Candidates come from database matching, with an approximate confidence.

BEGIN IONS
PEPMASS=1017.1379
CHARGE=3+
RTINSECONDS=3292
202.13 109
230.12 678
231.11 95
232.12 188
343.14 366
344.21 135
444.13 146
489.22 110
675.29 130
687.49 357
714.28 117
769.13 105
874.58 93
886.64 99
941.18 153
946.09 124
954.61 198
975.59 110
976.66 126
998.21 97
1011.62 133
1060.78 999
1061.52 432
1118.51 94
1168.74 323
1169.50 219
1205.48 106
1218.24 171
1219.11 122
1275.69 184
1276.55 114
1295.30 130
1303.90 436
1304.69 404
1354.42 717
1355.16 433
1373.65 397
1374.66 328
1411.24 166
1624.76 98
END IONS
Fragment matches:
ion	m/z
a2	202.13
b2	230.12
y2	232.12
b3	343.14
b4	444.13
y4	489.22
y5	675.29
y12++	687.49
b7	714.28
y13++	769.13
y7	874.58
y16++	954.61
y8	975.59
y18++	1060.78
y20++	1168.74
y10	1205.48
y21++	1218.24
y23++	1303.90
y24++	1354.42
y12	1373.65
y12 iso1	1374.66
ID: NDITGNVTDPDHFSYPAETTQAWKEGR
Confidence: 0.99
Other contenders: none close
Molecular formula: C132H193N37O47
Calculated mass: 3048.3850 Da
Explained intensity: 65%
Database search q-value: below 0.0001
Observed mass: 3048.392 Da

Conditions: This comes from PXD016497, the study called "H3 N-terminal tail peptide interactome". The sample was sourced from Xenopus laevis. Conditions of this sample: material: egg extract; extract: biotinylated H3.3 N-terminal tail peptide pull-down, streptavidin beads. The peptides result from digestion with trypsin. MS instrument: Orbitrap Fusion | fragmentation: HCD. Low-resolution MS/MS; allow 0.5 m/z on fragment masses.